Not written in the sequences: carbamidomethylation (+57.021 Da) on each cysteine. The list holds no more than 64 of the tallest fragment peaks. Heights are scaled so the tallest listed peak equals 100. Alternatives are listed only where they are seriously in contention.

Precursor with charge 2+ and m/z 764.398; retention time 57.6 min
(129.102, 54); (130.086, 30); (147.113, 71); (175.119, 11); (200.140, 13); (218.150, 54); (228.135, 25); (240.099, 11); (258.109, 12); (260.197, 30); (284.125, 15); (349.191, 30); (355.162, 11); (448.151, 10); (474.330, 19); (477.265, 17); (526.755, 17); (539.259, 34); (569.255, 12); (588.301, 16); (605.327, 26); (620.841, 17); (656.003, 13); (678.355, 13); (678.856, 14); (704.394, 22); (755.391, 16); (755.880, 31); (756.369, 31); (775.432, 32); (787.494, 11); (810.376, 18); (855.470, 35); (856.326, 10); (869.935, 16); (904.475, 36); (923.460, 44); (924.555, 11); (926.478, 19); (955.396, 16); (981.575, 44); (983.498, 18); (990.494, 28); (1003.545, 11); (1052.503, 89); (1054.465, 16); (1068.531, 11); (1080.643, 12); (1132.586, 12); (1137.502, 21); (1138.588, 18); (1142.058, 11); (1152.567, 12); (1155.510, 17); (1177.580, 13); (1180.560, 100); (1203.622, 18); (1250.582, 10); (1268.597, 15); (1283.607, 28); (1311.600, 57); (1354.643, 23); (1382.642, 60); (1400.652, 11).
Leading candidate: ATDCVGHDVVTLLK - 0.99
Calculated mass: 1526.7763 Da | Bonds covered: 12 of 13 | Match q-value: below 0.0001 | Order not shown by the fragments: A1-T2
Fragment annotation: 147.11 (y1 +K) | 260.20 (y2 +L) | 474.33 (y4 +TL) | 787.49 (y7 +DVV) | 924.56 (y8 +H) | 981.58 (y9 +G) | 1080.64 (y10 +V) | 620.84 (y11++ +C) | 678.36 (y12++ +D) | 448.15 (b4) | 856.33 (b8) | 955.40 (b9 +V) | 1054.47 (b10 +V) | 1155.51 (b11 +T) | 1268.60 (b12 +L) | 129.10 (y1-H2O) | 130.09 (y1-NH3) | 1137.50 (b11-H2O) | 569.26 (b11-H2O++) | 1250.58 (b12-H2O) | 755.39 (precursor-H2O++) | 755.88 (precursor-NH3++) | 678.86 (y12++ M+1)

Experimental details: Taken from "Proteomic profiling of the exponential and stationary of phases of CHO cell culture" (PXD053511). The specimen is from Cricetulus griseus. The sample: strain: CHO-K1GS (non-antibody producing); material: cell pellet; medium: CD FortiCHO with 4 mM L-glutamine; treatment: cycloheximide before harvest; dose: 100 µg/ml for 5 min; time: 96 h (exponential phase). Proteolysis: trypsin. The instrument in this experiment was Orbitrap Eclipse; ions were fragmented by HCD.